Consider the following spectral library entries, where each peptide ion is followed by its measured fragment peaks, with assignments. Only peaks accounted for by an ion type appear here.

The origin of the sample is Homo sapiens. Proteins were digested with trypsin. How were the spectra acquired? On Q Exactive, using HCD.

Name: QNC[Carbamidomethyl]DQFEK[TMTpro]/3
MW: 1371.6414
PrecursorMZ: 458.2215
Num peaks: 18
101.071 10 a1
102.055 13 imm(E)
120.081 100 imm(F)
225.098 6 b2-H2O
226.082 10 b2-NH3
243.109 6 b2
305.214 13 tag ion
385.129 3 b3-H2O
386.113 8 b3-NH3
403.140 4 b3
404.124 3 int(C[Carbamidomethyl]DQ)
451.320 37 y1
500.156 10 b4-H2O
501.137 5 b4-NH3
518.165 5 b4
562.352 9 y2-H2O
580.363 14 y2
628.215 4 b5-H2O
Reliability: 99%